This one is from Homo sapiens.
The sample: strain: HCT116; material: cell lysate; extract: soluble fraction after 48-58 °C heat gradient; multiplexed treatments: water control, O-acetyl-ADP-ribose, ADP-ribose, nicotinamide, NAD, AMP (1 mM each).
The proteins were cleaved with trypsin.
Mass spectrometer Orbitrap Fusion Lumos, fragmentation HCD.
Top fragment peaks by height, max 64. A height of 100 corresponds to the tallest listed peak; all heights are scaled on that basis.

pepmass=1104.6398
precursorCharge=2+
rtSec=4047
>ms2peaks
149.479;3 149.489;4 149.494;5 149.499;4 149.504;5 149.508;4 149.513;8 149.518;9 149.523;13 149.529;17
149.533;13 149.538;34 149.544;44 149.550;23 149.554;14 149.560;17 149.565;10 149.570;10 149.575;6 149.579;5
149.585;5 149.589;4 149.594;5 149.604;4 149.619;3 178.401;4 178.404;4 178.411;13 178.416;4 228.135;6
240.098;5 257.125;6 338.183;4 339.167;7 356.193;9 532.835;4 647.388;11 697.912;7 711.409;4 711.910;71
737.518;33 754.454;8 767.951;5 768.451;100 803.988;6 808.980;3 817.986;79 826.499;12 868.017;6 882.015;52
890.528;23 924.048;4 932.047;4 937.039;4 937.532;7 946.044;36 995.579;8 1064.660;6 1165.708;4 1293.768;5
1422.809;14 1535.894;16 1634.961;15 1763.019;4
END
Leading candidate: (+304.21)-K(+304.21)PTETQELVQQVLS
Probability: 0.99
PTMs: a TMTpro tag on the N-terminus and a TMTpro tag on K1; Calculated mass: 2207.2658 Da; Error: -0.4 ppm; Intensity explained: 54%; Cleavages seen: 10 of 13; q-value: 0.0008; Protein: AP-1 complex subunit beta-1 (AP1B1, Q10567); Specificity: one end was not made by the enzyme
Identified fragments: 228.135 internal VQ | 257.125 internal QQ | 356.193 internal VQQ | 711.910 b7^2 | 737.518 b1 | 768.451 b8^2 | 808.980 b9-H2O^2 | 817.986 b9^2 | 882.015 b10^2 | 937.039 b11-H2O^2 | 937.532 b11-NH3^2 | 946.044 b11^2 | 995.579 b12^2 | 1064.660 b4 | 1165.708 b5 | 1293.768 b6 | 1422.809 b7 | 1535.894 b8 | 1634.961 b9 | 1763.019 b10